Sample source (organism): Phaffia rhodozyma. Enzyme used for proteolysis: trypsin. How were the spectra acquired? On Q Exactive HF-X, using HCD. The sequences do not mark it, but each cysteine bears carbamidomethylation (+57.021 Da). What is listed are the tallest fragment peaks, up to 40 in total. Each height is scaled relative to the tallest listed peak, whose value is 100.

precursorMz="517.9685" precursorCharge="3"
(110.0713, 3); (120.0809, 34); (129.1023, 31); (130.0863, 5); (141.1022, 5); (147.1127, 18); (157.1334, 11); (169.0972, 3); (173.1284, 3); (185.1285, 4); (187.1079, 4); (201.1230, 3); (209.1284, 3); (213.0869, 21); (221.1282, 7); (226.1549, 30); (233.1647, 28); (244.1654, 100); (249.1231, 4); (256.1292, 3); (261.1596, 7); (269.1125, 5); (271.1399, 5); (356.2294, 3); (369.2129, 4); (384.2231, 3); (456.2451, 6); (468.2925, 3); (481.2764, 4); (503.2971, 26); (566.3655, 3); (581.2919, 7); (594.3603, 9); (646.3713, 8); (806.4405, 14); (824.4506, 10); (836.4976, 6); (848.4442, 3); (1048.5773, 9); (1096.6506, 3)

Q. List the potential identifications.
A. FLK(gg)PKPASLPDPK [strong]; FLKPK(gg)PASLPDPK [very weak]
These differ only in where the modification sits.

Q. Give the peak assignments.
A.
  147.1127 y1
  244.1654 y2
  456.2451 y4
  824.4506 y8
  646.3713 y11²⁺
  261.1596 b2
  503.2971 b3
  1096.6506 b9
  129.1023 y1-H2O
  130.0863 y1-NH3
  226.1549 y2-H2O
  806.4405 y8-H2O
  233.1647 a2
  141.1022 internal PA-CO
  169.0972 internal PA
  173.1284 internal SL-CO
  201.1230 internal SL
  213.0869 internal PD
  256.1292 internal PAS
  356.2294 internal LK(gg)
  369.2129 internal PASL
  384.2231 internal KPAS
  468.2925 internal K(gg)PK
  481.2764 internal PKPAS
  581.2919 internal PASLPD
  594.3603 internal PKPASL
  120.0809 imm. F

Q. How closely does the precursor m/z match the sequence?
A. Computed m/z 517.9680, giving +1.0 ppm error.